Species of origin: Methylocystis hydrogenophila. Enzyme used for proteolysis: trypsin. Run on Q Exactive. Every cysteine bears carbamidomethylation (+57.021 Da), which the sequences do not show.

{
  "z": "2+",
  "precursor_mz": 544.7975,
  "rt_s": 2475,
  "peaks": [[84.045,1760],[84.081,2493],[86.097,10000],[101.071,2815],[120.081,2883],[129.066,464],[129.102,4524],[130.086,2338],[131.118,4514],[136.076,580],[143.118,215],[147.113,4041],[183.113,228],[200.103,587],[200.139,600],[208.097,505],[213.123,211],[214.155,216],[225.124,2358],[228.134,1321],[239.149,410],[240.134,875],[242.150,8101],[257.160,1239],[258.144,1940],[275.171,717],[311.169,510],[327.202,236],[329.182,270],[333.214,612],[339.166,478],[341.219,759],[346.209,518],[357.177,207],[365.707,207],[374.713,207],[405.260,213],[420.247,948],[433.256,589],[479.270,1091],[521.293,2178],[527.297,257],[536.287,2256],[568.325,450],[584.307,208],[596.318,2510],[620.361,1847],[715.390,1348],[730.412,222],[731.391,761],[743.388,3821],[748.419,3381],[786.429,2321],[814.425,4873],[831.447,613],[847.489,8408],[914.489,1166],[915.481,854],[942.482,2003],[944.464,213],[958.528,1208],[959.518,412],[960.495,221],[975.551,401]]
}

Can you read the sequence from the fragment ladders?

Given a precursor m/z of 544.7975 and a charge of 2+, the neutral mass equals 1087.580 Da.

y series, C-terminal end first, starting from the mass of water plus a proton (19.018):
y1 147.113: +128.095 = K
y2 275.171: +128.058 = Q
y3 346.209: +71.038 = A
Intact peptide (MH+) less the final y ion: 742.38 = a stretch that the mass alone does not identify

From a start of one proton (1.007), the b ions read from the N-terminal end:
b? 433.256: +432.249 = a stretch that the mass alone does not identify
b? 596.318: +163.062 = Y
b? 743.388: +147.070 = F
b? 814.425: +71.037 = A
b? 942.482: +128.057 = Q
How far from the last b ion to MH+ minus water? 128.10 = K

From these steps alone: {432.249}YFAQK.

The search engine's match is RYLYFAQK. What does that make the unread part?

RYL accounts for the 432.249 gap (calc. 432.249).
The peptide's calculated mass is 1087.581 Da.

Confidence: 98%
Interpreted peaks: Q-NH3 immonium 84.045, K-NH3 immonium 84.081, L/I immonium 86.097, Q immonium 101.071, F immonium 120.081, y1-H2O 129.102, y1-NH3 130.086, Y immonium 136.076, y1 147.113, y2-H2O 257.160, y2-NH3 258.144, y2 275.171, y3-NH3 329.182, y3 346.209, a3 405.260, b3 433.256, p-NH3^2+ 536.287, a4 568.325, b4 596.318, a5 715.390, b5 743.388, a6 786.429, b6 814.425, a7 914.489, b7 942.482
Likely co-fragmented peptide: LQVQVTSSVK, 2+, precursor 544.82. Ions: b2 242.150, y3 333.214, b3 341.219, y4 420.247, y5 521.293, y6 620.361, y7 748.419, y8 847.489, y9 975.551